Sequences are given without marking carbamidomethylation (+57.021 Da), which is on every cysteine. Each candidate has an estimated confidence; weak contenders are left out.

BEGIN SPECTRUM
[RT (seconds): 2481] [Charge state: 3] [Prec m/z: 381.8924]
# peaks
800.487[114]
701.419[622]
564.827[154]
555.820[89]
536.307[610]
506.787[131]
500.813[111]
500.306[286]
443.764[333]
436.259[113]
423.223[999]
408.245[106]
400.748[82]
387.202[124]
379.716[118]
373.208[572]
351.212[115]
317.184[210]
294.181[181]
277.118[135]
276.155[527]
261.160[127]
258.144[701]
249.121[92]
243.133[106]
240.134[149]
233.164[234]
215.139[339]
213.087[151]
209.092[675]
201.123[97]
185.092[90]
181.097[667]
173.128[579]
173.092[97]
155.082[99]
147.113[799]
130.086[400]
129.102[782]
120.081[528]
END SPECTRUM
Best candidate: LETVSIKPEK
Confidence: confident, 99%
Other possibilities: none in contention
Elemental formula: C51H90N12O17
Theoretical neutral mass: 1142.6547 Da
Precursor mass error: +0.6 ppm
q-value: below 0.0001
Taxon: Trichoplusia ni
Residues whose order the peaks leave open: L1-E2, S5-K7
Fragment annotation: y(1)-H2O at 129.102; y(1)-NH3 at 130.086; y(1) at 147.113; a(2) at 215.139; b(2) at 243.133; y(2)-H2O at 258.144; y(2) at 276.155; y(6)(2+) at 351.212; y(3) at 373.208; y(7)(2+) at 400.748; y(9)-H2O(2+) at 506.787; y(6) at 701.419; y(7) at 800.487

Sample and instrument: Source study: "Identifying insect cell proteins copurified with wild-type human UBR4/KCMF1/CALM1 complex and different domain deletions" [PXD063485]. In terms of species, the sample is from Trichoplusia ni. The peptides come from proteins digested with trypsin. Fragmentation was carried out by HCD, with Orbitrap Exploris 480 as the instrument.